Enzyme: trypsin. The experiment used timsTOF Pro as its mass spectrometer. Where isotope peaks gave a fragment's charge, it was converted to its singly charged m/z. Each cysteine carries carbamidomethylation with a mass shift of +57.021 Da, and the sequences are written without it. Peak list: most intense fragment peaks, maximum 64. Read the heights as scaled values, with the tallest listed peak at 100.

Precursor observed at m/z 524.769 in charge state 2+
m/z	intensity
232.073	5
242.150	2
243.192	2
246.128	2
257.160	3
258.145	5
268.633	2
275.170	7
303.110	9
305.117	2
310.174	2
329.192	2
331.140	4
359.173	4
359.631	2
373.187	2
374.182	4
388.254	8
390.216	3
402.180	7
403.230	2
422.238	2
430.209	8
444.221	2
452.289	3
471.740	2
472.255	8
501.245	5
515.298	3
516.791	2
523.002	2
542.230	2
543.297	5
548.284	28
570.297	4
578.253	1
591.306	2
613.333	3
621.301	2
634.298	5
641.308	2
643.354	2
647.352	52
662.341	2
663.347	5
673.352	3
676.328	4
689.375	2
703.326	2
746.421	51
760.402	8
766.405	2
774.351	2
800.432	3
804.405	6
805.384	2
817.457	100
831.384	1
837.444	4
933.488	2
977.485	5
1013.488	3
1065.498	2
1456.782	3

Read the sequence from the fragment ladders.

The precursor appears at m/z 524.769 with charge 2+; its neutral mass is 1047.523 Da.

Series: y; read from: C-terminus; start: water plus a proton (19.018):
y2 275.170: +256.152 = a gap that may be K + Q (this step gives no order)
y3 388.254: +113.084 = L/I
y4 548.284: +160.030 = C(+57.02)
y5 647.352: +99.068 = V
y6 746.421: +99.069 = V
y7 817.457: +71.036 = A
y8 977.485: +160.028 = C(+57.02)
Remaining mass between the last y ion and MH+: 71.05 = A

With a proton (1.007) as the starting point, the b ladder from the N-terminus reads:
b2 232.073: +231.066 = a gap that may be A + C(+57.02) (this step gives no order)
b3 303.110: +71.037 = A
b4 402.180: +99.070 = V
b5 501.245: +99.065 = V
b7 774.351: +273.106 = a gap that may be C(+57.02) + L/I, or S + W (this step gives no order)
Whole peptide (MH+, less water) minus the last b ion: 256.17 = a gap that may be K + Q (this step gives no order)

Sequence with mass gaps: ACAVVCL(256.152 Da). Each L may be isoleucine.

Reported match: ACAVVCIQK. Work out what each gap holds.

QK weighs 256.154, for the gap of 256.152.
The whole peptide comes to 1047.521 Da, against 1047.523 measured.

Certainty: high
Fragment annotation:
| m/z | ion |
|---|---|
| 232.07 | b2 |
| 242.15 | int. IQ |
| 257.16 | y2-H2O |
| 258.15 | y2-NH3 |
| 275.17 | y2 |
| 303.11 | b3 |
| 331.14 | int. CAV |
| 359.17 | int. VVC |
| 373.19 | int. VCI |
| 374.18 | a4 |
| 388.25 | y3 |
| 402.18 | b4 |
| 430.21 | int. CAVV |
| 472.26 | int. VVCI |
| 501.25 | b5 |
| 548.28 | y4 |
| 647.35 | y5 |
| 746.42 | y6 |
| 774.35 | b7 |
| 800.43 | y7-NH3 |
| 817.46 | y7 |
| 977.49 | y8 |